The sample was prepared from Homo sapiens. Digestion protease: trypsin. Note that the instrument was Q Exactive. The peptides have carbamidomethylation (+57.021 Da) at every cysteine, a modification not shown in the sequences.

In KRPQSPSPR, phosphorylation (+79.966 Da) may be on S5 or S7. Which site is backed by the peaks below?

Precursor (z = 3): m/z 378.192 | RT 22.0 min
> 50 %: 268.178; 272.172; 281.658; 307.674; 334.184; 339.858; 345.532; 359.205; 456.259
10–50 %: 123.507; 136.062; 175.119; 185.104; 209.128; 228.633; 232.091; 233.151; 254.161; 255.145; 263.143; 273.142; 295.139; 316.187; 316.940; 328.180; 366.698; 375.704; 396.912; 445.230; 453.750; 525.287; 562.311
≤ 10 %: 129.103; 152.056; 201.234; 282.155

The evidence from y4^2 at 228.633, y3 at 359.205 and y4 at 456.259 fits S5 and not S7. KRPQS(+79.97)PSPR, with S5 as the site.

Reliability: very high, 99%
Matched peaks: 175.119 [y1], 228.633 [y4^2], 254.161 [y2-18], 255.145 [y2-17], 263.143 [y5-98^2], 268.178 [b2-17], 272.172 [y2], 345.532 [parent-98^3], 359.205 [y3], 375.704 [y7-98^2], 453.750 [y8-98^2], 456.259 [y4]